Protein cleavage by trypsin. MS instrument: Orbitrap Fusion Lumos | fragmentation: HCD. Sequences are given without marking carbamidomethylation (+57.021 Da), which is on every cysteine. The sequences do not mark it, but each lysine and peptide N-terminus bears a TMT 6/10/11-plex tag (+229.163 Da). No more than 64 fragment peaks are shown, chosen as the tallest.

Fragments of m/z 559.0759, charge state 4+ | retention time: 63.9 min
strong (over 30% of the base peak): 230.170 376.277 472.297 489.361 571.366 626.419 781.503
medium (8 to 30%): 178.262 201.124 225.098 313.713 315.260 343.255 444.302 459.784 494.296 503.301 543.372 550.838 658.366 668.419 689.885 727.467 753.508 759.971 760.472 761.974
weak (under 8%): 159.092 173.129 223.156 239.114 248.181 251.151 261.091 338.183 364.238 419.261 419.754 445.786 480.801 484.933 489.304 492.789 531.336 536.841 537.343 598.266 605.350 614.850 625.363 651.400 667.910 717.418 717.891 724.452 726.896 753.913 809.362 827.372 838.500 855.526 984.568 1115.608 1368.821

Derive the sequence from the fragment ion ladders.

Given a precursor m/z of 559.0759 and a charge of 4+, the neutral mass equals 2232.274 Da.

Take water plus a proton (19.018) as the start and read the y series from the C-terminus:
y1 376.277: +357.259 = K(+229.16)
y2 489.361: +113.084 = L/I
y3 626.419: +137.058 = H
y4 727.467: +101.048 = T
y5 855.526: +128.059 = Q
y6 984.568: +129.042 = E
y7 1115.608: +131.040 = M
Last y ion to MH+: 1117.67 = an unassigned stretch

b ladder from the N-terminus, baseline proton = 1.007:
b1 343.255: +342.248 = L/I with the terminal +229.16
b2 472.297: +129.042 = E
b3 571.366: +99.069 = V
b4 668.419: +97.053 = P
b5 781.503: +113.084 = L/I

The complement of y 1115.608 lies 337.18 from b 781.503: an unassigned stretch

That gives LEVPL[gap 337.18]MEQTHLK; these steps do not settle the rest. Leu and Ile weigh the same, so both are written L.

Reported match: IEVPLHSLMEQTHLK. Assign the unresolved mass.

HSL accounts for the 337.18 gap (calc. 337.175).
Its calculated mass is 2232.271 Da, and the precursor gives 2232.274.

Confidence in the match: 99%
Labelled peaks:
- 571.366: b3
- 376.277: y1
- 472.297: b2
- 489.361: y2
- 781.503: b5
- 230.170: tag ion
- 626.419: y3
- 668.419: b4
- 503.301: b7++
- 727.467: y4
- 494.296: b7-H2O++
- 343.255: b1
- 753.508: a5
- 313.713: y3++
- 550.838: b8-H2O++
- 459.784: b6++
- 658.366: y9++
- 543.372: a3
- 225.098: internal HS
- 315.260: a1
- 444.302: a2
- 689.885: b10++
- 201.124: internal SL
- 173.129: internal SL-CO
- 984.568: y6
- 1115.608: y7
- 726.896: y10++
- 855.526: y5
- 261.091: internal ME
- 614.850: y8++
- 251.151: internal LH
- 625.363: b9++
- 717.891: y10-H2O++
- 838.500: y5-NH3
- 419.754: y5-NH3++
- 364.238: y4++
- 223.156: internal LH-CO
- 338.183: internal LHS
- 492.789: y6++
- 753.913: b11++
- 239.114: internal TH
- 419.261: y5-H2O++
- 484.933: y10+++